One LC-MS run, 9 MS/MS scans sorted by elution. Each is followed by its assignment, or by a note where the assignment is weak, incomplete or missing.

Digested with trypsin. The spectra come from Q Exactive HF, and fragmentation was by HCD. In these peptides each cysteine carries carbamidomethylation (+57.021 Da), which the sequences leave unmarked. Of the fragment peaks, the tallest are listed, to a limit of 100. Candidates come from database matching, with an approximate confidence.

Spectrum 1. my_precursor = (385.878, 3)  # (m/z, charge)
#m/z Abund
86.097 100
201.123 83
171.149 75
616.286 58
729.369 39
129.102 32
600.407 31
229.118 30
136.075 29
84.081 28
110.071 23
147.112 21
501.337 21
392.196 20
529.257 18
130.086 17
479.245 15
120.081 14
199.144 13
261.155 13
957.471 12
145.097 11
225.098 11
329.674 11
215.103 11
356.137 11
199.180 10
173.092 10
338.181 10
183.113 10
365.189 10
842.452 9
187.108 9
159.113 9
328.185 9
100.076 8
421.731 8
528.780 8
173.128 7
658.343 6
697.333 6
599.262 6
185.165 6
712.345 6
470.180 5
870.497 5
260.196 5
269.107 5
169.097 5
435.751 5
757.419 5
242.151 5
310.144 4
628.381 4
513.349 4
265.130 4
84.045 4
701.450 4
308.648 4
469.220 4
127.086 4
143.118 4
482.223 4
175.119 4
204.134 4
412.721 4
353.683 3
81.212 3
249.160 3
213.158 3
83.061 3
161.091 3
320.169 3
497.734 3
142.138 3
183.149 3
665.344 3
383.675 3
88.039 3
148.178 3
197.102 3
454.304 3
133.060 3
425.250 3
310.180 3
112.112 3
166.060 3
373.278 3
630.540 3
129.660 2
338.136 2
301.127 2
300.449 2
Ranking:
1. VVDLLRYMF (prob. 0.95)
Molecular formula: C55H86N12O13S | Bond coverage: 5 of 8 | Order taken from the database: R6-F9
Peak labels:
y_4 616.29
y_4++ 308.65
y_5 729.37
y_5++ 365.19
y_6 842.45
y_6++ 421.73
y_7 957.47
y_7++ 479.25
y_8++ 528.78
b_2 199.14
y_4-NH3 599.26
y_5-NH3 712.35
a_2 171.15
internal-VDL 328.19
imm L/I 86.10
imm D 88.04
imm F 120.08
imm Y 136.08

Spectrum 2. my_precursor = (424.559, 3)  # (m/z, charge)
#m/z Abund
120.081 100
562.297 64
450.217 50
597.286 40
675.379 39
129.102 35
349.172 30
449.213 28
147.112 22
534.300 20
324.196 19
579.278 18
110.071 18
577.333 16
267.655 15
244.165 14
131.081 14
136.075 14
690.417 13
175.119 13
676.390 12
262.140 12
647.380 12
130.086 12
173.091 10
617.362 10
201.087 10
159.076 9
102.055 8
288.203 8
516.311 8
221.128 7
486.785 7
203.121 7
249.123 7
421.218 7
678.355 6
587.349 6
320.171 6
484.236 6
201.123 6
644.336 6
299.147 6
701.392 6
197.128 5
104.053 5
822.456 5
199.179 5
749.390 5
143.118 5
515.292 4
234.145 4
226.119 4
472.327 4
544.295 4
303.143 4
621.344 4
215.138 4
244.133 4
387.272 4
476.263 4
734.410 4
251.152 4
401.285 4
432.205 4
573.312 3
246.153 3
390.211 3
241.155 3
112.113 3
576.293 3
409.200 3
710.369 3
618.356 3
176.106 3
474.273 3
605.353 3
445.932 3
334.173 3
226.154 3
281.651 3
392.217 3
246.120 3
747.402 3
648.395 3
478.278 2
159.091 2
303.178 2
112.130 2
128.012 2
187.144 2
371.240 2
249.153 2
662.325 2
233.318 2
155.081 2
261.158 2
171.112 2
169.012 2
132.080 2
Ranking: unidentified

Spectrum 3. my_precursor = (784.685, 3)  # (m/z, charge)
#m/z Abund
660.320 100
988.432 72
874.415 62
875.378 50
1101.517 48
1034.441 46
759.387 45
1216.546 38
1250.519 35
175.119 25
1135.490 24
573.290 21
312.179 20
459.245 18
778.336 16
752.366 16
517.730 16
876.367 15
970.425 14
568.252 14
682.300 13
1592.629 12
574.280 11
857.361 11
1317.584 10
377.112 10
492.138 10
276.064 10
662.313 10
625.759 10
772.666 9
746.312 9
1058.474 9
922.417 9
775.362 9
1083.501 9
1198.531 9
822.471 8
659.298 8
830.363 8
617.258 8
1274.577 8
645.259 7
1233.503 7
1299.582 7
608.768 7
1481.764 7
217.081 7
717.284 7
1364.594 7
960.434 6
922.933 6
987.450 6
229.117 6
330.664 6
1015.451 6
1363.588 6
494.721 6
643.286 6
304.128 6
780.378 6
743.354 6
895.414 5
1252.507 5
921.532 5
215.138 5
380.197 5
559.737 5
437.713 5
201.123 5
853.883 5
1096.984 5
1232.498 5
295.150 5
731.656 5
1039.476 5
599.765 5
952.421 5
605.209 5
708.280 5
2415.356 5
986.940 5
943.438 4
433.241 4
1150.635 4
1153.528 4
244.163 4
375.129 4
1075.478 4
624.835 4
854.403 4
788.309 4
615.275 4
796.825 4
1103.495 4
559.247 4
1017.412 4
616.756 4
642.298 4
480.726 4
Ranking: no peptide assigned

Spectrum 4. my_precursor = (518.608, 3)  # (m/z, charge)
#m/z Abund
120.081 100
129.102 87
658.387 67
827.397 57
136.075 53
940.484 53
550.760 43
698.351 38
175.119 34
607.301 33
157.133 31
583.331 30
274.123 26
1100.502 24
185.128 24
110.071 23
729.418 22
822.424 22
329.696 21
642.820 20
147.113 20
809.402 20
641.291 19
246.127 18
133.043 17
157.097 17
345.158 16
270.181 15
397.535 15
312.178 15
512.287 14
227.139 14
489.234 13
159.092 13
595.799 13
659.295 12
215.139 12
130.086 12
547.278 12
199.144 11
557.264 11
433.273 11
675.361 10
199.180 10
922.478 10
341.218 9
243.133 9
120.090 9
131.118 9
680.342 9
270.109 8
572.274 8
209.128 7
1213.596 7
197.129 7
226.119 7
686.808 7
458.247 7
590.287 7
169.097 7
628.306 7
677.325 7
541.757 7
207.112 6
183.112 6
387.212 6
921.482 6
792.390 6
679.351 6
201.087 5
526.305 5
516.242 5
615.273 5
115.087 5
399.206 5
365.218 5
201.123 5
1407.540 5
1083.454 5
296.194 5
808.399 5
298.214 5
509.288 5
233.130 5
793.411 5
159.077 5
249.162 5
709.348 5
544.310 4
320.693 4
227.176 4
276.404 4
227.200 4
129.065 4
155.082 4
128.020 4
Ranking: unidentified

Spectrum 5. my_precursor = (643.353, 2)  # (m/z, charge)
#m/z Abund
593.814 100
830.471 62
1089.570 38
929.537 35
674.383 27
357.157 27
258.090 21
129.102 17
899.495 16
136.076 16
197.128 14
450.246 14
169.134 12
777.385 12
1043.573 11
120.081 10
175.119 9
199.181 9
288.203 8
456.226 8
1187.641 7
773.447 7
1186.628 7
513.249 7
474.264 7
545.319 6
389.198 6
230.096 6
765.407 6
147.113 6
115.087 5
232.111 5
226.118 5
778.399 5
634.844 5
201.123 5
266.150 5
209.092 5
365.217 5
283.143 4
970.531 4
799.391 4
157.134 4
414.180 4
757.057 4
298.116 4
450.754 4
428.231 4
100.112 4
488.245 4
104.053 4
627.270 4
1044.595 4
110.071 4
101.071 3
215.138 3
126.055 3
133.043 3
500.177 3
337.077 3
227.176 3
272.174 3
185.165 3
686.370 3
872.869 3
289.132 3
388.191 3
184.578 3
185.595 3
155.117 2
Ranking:
1. VPCVGVSIGIER (prob. 0.85)
Molecular formula: C55H96N16O17S | Bond coverage: 8 of 11 | Order taken from the database: S7-I8, G9-E11
Peak labels:
y_1 175.12
y_4 474.26
y_6 674.38
y_7 773.45
y_8 830.47
y_9 929.54
y_10 1089.57
y_11 1186.63
y_11++ 593.81
b_2 197.13
b_3 357.16
b_4 456.23
b_5 513.25
a_2 169.13
a_4 428.23
precursor-NH3++ 634.84
internal-SI 201.12
internal-PC-CO 230.10
internal-PC 258.09
internal-PCVG 414.18
imm C(cam) 133.04
y_11 isotope 1187.64

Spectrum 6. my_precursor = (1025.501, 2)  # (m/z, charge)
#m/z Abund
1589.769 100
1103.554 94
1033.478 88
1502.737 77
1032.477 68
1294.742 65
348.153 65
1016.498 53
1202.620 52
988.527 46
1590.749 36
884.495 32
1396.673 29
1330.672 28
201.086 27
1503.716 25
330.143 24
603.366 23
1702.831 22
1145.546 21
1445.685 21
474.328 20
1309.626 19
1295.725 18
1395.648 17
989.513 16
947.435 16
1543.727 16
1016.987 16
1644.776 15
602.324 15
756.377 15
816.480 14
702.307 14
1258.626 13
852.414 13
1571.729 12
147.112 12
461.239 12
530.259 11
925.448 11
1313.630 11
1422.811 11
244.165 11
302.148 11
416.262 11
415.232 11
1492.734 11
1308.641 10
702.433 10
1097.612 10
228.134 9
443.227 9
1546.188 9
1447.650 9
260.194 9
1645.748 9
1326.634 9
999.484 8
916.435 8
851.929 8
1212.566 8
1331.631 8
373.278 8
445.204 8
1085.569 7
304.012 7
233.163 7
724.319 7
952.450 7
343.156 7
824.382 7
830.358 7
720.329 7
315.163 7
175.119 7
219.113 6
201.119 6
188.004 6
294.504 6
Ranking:
1. EAFLSGDQVDGDNVE[Methyl]SLIK (prob. 0.35)
Peak labels:
y_1 147.11
y_2 260.19
y_3 373.28
y_5 603.37
y_6 702.43
y_7 816.48
y_9 988.53
y_10 1103.55
y_11 1202.62
y_12 1330.67
y_13 1445.69
y_14 1502.74
y_15 1589.77
y_16 1702.83
y_16++ 851.93
y_17++ 925.45
b_2 201.09
b_3 348.15
b_4 461.24
b_7 720.33
b_9 947.44
b_14 1447.65
y_12-NH3 1313.63
y_15-H2O 1571.73
y_17-H2O++ 916.44
y_18-NH3++ 952.45
b_3-H2O 330.14
b_4-H2O 443.23
b_5-H2O 530.26
b_7-H2O 702.31
b_8-H2O 830.36
precursor-H2O++ 1016.50
precursor-NH3++ 1016.99
internal-AF 219.11
internal-QV 228.13
internal-DQV 343.16

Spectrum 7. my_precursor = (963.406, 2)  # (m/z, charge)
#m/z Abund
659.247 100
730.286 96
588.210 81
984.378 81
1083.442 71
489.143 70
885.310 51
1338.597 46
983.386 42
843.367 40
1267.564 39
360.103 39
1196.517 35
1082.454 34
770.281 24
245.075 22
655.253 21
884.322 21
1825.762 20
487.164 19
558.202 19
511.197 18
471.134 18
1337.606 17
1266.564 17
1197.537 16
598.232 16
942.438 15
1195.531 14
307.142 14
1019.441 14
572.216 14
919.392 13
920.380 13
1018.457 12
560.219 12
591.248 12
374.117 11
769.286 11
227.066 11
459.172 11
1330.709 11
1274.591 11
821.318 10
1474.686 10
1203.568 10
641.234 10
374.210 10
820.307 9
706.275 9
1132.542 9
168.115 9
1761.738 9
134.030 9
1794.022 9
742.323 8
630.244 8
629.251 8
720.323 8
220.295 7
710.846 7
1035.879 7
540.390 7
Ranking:
1. GDEDIEALVVDN[Deamidated]GSGM[Oxidation]CK (prob. 0.98)
Molecular formula: C76H124N20O34S2 | Bond coverage: 10 of 17 | Order taken from the database: G1-E6, G15-M16, C17-K18
Peak labels:
y_2 307.14
y_4 511.20
y_5 598.23
y_6 655.25
y_7 770.28
y_8 885.31
y_9 984.38
y_10 1083.44
y_11 1196.52
y_12 1267.56
b_6 659.25
b_7 730.29
b_8 843.37
b_9 942.44
y_9-CH4SO 920.38
y_10-CH4SO 1019.44
y_12-CH4SO 1203.57
b_6-H2O 641.23
internal-DE-H2O 227.07
internal-DE 245.08
internal-DED 360.10

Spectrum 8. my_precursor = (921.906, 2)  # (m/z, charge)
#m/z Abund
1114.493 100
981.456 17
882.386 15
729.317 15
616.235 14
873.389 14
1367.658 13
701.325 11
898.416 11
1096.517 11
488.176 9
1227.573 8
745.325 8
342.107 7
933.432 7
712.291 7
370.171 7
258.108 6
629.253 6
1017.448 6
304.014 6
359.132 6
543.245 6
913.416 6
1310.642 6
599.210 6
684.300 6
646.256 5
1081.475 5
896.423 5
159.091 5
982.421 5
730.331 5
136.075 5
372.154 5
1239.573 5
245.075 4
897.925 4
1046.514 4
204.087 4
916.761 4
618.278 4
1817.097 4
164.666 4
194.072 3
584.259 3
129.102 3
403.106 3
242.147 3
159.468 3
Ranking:
1. WGDQ[Deamidated]QIPGSPFCVHVD (prob. 0.85)
Molecular formula: C82H115N21O26S | Bond coverage: 7 of 15 | Order taken from the database: W1-D3, G8-S9, P10-V13, H14-D16
Peak labels:
y_3 370.17
y_7 873.39
y_9 1017.45
y_10 1114.49
y_11 1227.57
b_3 359.13
b_4 488.18
b_5 616.24
b_6 729.32
b_5-NH3 599.21
b_6-NH3 712.29
a_6 701.33
internal-QI 242.15
internal-DQ[Deamidated] 245.08
internal-Q[Deamidated]Q 258.11
imm W 159.09

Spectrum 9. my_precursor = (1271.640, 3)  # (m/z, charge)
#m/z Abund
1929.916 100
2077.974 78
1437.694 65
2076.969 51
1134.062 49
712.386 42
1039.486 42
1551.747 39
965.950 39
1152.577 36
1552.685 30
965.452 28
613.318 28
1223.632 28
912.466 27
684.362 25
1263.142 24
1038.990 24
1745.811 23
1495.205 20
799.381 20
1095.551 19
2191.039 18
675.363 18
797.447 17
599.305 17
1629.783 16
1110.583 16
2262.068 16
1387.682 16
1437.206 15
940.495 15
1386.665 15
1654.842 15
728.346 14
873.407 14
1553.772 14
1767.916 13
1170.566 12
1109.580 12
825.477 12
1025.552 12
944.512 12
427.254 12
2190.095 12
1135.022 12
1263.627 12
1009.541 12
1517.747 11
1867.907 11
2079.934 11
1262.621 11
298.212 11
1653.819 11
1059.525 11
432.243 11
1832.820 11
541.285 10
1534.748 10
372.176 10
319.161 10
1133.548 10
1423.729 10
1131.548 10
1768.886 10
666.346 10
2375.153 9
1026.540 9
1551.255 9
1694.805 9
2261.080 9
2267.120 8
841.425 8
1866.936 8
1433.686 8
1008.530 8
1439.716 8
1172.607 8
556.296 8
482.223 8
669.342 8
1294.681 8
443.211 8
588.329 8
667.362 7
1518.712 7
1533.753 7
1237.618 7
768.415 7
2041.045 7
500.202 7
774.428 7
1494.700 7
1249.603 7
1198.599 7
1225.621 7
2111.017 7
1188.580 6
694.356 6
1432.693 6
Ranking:
1. ILEEKVLDPDSTVLAIFPSPMMYAGPTEVQWHAK (prob. 0.90)
Molecular formula: C175H270N40O51S2 | Bond coverage: 16 of 33 | Order taken from the database: I1-V6, P9-L14, A15-I16, P20-M21, P26-E28, W31-K34
Peak labels:
y_4 541.29
y_5 669.34
y_6 768.42
y_9 1095.55
y_10 1152.58
y_11 1223.63
y_12 1386.67
y_13 1517.75
y_15 1745.81
y_15++ 873.41
y_16 1832.82
y_17 1929.92
y_17++ 965.45
y_18 2076.97
y_18++ 1038.99
y_20 2261.08
y_26++ 1437.21
y_27++ 1494.70
y_28++ 1551.26
b_19-H2O++ 1025.55
internal-LAI 298.21
internal-LEE 372.18
internal-PDSTVL 613.32
y_17++ isotope 965.95
y_18++ isotope 1039.49
y_27++ isotope 1495.21
y_18 isotope 2077.97
y_20 isotope 2262.07